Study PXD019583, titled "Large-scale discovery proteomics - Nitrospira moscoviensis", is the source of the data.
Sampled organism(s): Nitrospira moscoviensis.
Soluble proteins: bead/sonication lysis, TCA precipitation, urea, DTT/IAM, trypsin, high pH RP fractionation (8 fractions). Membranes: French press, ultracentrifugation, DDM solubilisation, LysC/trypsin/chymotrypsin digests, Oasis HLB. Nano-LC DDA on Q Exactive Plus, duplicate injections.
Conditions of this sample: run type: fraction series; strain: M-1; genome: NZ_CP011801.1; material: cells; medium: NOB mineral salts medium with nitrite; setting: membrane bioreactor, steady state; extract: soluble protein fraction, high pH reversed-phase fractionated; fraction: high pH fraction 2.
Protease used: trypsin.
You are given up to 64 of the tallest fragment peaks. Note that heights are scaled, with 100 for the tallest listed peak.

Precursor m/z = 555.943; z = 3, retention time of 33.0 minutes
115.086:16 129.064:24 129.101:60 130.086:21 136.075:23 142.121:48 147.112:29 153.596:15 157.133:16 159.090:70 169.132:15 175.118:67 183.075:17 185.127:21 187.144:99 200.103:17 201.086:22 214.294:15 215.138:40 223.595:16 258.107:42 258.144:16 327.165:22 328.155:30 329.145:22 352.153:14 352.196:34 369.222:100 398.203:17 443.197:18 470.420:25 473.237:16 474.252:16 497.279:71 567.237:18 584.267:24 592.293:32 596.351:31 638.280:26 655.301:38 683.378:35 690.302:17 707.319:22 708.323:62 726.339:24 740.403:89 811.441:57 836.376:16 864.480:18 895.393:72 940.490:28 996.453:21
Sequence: QEPTQAAEAGSVQPPR
Match confidence: 99%
Calculated monoisotopic mass: 1664.8118 Da | Matched intensity: 51% | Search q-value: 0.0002 | Residues whose order the peaks leave open: Q1-E2, P3-Q5
Ions assigned:
| m/z | ion |
|---|---|
| 175.118 | y1 |
| 369.222 | y3 |
| 497.279 | y4 |
| 596.351 | y5 |
| 683.378 | y6 |
| 740.403 | y7 |
| 811.441 | y8 |
| 940.490 | y9 |
| 258.107 | b2 |
| 584.267 | b5 |
| 655.301 | b6 |
| 726.339 | b7 |
| 352.196 | y3-NH3 |
| 567.237 | b5-NH3 |
| 638.280 | b6-NH3 |
| 708.323 | b7-H2O |
| 327.165 | a3 |
| 129.064 | AG internal |
| 183.075 | AE-H2O internal |
| 200.103 | QA internal |
| 201.086 | AE internal |
| 329.145 | AEAG internal |
| 398.203 | PTQA internal |